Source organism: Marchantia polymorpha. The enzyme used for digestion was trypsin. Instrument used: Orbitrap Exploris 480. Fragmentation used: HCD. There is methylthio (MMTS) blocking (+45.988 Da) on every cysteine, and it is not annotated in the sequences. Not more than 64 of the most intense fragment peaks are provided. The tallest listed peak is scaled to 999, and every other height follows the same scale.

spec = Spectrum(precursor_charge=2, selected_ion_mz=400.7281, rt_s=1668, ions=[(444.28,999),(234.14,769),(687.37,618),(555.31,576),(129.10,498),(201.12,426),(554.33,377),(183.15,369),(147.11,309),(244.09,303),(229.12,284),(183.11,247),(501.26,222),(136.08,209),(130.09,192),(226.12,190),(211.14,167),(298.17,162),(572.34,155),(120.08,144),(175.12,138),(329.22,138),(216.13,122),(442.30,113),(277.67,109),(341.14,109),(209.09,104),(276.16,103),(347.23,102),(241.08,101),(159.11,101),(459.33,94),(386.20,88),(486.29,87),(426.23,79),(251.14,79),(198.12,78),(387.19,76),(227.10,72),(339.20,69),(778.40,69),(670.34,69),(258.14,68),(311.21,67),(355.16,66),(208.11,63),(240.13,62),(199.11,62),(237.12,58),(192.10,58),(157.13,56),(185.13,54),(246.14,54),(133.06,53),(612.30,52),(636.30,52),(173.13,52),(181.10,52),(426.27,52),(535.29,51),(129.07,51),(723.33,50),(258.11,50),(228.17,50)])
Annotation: 147.11 y(1) +K | 234.14 y(2) +S | 347.23 y(3) +I | 444.28 y(4) +P | 572.34 y(5) +Q | 687.37 y(6) +D | 229.12 b(2) +LD | 129.10 y(1)-18 | 130.09 y(1)-17 | 216.13 y(2)-18 | 329.22 y(3)-18 | 426.27 y(4)-18 | 554.33 y(5)-18 | 555.31 y(5)-17 | 277.67 y(5)-18^2 | 670.34 y(6)-17 | 201.12 a(2) | 183.15 int. PI-28 | 198.12 int. QP-28 | 211.14 int. PI | 226.12 int. QP | 244.09 int. DQ | 298.17 int. PIS | 339.20 int. QPI | 341.14 int. DQP | 426.23 int. QPIS
Best hit: LDQPISK
Reliability: confident
PTMs: none
Elemental formula: C35H61N9O12
Precursor mass error: -2.9 ppm
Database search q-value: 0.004
Precursor neutral mass: 799.442 Da
Residues the ladder does not order: none